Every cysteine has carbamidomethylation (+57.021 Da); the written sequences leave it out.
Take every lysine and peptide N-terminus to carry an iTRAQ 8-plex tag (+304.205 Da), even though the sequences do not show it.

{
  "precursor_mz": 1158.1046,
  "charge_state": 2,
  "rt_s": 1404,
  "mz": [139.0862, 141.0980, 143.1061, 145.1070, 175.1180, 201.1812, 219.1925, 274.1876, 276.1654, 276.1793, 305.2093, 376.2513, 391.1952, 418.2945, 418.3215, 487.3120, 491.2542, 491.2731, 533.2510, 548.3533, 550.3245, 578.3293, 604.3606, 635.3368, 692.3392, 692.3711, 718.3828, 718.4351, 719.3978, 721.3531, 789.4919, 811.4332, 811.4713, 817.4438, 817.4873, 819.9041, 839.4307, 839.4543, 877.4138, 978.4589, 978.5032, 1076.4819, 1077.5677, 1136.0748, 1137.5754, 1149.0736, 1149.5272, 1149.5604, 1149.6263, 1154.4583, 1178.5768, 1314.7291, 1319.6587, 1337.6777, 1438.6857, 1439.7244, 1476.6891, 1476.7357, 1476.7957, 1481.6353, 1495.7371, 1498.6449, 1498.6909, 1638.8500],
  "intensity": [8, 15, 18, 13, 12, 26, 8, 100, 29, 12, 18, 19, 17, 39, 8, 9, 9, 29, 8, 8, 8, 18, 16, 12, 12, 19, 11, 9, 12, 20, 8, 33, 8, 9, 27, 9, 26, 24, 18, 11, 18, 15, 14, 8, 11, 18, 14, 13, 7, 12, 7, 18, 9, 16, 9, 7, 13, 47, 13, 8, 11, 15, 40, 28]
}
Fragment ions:
- y1 +R, 175.1180
- y2 +V, 274.1876
- y7, 721.3531
- y10 +TGV, 978.5032
- y11 +V, 1077.5677
- y15, 1476.7357
- b1 +L, 418.2945
- b2 +C, 578.3293
- b3 +G, 635.3368
- b4 +G, 692.3711
- b5 +F, 839.4307
- b8 +PSN, 1137.5754
- b10 +TV, 1337.6777
- b12 +TG, 1495.7371
- b10-H2O, 1319.6587
- a2, 550.3245
- prec-H2O++, 1149.0736
- prec-NH3++, 1149.5604
Peptide call: LCGGFPSNTVTGVSTSGDVR (prob. 0.99)
Mods: only the fixed ones
Mass error: +18.0 ppm
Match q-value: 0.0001
From protein: Peptidase A1 domain-containing protein (Ahy_A09g043452, A0A445BI98)
Measured neutral mass: 2314.195 Da
Order not fixed by the main ion series: P6-N8, T11-G12, S14-D18

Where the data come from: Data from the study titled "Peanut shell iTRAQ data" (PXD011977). Source species: Arachis hypogaea. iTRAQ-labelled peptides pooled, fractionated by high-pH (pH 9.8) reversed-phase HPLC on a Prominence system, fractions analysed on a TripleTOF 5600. Conditions of this sample: run type: fraction series; material: shell; extract: high-pH reversed-phase peptide fraction; itraq channels: mixed treatment conditions. Enzyme used for proteolysis: trypsin. For these measurements the instrument was TripleTOF 5600.